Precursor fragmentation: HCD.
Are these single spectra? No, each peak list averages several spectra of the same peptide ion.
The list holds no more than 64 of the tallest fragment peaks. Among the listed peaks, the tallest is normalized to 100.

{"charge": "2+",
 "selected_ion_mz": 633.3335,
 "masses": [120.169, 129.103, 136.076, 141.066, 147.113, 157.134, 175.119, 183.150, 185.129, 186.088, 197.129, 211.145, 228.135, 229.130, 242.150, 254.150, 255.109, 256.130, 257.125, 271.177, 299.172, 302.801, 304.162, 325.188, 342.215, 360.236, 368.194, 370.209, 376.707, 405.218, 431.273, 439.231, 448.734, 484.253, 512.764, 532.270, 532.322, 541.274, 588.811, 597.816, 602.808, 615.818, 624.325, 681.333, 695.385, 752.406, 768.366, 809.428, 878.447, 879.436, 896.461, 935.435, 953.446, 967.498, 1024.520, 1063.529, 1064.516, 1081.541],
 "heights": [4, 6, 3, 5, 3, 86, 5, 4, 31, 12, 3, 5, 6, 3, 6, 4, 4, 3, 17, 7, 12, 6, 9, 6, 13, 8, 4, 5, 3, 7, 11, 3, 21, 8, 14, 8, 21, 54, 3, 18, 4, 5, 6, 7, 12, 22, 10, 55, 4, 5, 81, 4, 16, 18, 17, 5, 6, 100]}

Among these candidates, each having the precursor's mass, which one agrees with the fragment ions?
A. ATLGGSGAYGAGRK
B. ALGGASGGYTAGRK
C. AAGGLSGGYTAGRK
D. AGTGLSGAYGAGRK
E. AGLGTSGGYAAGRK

Choice B (ALGGASGGYTAGRK).

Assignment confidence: 99%
Interpreted peaks: y1-H2O 129.103; immonium Y 136.076; y1 147.113; a2 157.134; b2 185.129; int(GGA) 186.088; int(LGG) 228.135; b3 242.150; a4 271.177; b4 299.172; a5 342.215; y3 360.236; y7-NH3(2+) 368.194; b5 370.209; y7(2+) 376.707; y8(2+) 405.218; y4 431.273; b6-H2O 439.231; y9(2+) 448.734; y10(2+) 484.253; y11(2+) 512.764; y12-H2O(2+) 532.270; y5 532.322; y12(2+) 541.274; y13-H2O(2+) 588.811; y13(2+) 597.816; precursor-H2O(2+) 624.325; y6 695.385; y7 752.406; y8 809.428; y9-H2O 878.447; y9-NH3 879.436; y9 896.461; y10 967.498; y11 1024.520; y12-H2O 1063.529; y12-NH3 1064.516; y12 1081.541